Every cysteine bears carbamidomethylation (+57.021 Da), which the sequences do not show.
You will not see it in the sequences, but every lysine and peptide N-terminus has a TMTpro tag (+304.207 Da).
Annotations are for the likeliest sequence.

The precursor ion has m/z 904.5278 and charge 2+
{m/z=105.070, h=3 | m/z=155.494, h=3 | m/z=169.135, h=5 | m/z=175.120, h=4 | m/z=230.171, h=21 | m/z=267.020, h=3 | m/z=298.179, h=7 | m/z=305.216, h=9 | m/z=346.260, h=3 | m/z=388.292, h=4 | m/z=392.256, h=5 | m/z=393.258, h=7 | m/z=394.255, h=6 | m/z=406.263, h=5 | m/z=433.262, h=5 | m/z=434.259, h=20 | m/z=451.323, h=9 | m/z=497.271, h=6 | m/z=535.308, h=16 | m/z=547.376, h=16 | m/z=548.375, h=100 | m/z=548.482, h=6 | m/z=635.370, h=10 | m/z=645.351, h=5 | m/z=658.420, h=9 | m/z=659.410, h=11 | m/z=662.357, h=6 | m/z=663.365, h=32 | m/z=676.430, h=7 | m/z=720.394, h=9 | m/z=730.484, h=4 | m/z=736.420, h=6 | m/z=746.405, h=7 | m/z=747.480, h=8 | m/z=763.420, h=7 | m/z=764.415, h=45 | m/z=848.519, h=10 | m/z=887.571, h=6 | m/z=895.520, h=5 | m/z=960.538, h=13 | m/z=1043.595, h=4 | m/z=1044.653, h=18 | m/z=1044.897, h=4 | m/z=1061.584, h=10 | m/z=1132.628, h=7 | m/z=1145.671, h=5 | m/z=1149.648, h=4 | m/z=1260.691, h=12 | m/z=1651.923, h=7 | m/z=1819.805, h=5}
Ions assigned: 451.32 = y1, 548.38 = y2, 676.43 = y3, 747.48 = y4, 848.52 = y5, 1044.65 = y7, 434.26 = b1, 535.31 = b2, 663.37 = b3, 764.42 = b4, 960.54 = b6, 1061.58 = b7, 1132.63 = b8, 1260.69 = b9, 658.42 = y3-H2O, 659.41 = y3-NH3, 645.35 = b3-H2O, 746.41 = b4-H2O, 406.26 = a1, 635.37 = a3, 736.42 = a4, 895.52 = prec-H2O²⁺, 298.18 = internal TPV, 497.27 = internal PVTAQ, 305.22 = tag ion
Candidate: ETQTPVTAQPK
Est. probability: 0.99
Other candidates: -
Modifications: only the fixed ones | Monoisotopic mass: 1807.0337 Da | Precursor mass error: +4.1 ppm | Matched intensity: 72% | Bond coverage: 9 of 10 | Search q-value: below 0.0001 | Protein match: Cytoplasmic dynein 1 intermediate chain 2 (Dync1i2, O88487) | Measured neutral mass: 1807.041 Da

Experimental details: Taxonomy: Mus musculus. The proteins were cleaved with trypsin. Instrument = Orbitrap Fusion Lumos.